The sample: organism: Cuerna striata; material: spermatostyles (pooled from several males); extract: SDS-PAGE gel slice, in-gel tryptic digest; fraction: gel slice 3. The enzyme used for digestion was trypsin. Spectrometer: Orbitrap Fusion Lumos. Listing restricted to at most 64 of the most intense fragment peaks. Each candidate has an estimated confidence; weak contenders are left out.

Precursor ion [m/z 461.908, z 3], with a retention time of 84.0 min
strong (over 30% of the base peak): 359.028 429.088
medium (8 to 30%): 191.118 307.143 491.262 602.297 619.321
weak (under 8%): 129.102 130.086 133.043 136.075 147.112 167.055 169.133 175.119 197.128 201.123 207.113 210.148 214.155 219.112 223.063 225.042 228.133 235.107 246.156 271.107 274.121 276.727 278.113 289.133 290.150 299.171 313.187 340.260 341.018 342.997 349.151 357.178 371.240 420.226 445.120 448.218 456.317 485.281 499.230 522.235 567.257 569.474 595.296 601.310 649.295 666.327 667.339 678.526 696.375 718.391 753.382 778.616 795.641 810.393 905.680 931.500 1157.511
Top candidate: AFAYNVVQALC[Carbamidomethyl]K
Conf.: near certain, 99%
Modifications: carbamidomethylation on C11 | Formula: C63H98N16O17S | Intensity explained: 31% | Backbone bonds with an ion: 10 of 11 | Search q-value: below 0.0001 | Protein match: Cytosol aminopeptidase (g.22067, A0A1B6F8M8) | Position in protein: 237-248 | Measured neutral mass: 1382.702 Da
Annotated peaks:
129.10	y1-H2O
130.09	y1-NH3
133.04	Imm-C(cam)
136.08	Imm-Y
147.11	y1
191.12	a2
219.11	b2
289.13	y2-H2O
290.15	b3
299.17	internal VQA
307.14	y2
313.19	internal NVV
349.15	internal AYN
420.23	y3
448.22	internal AYNV
491.26	y4
567.26	b5
602.30	y5-NH3
619.32	y5
649.30	b6-NH3
666.33	b6
718.39	y6
931.50	y8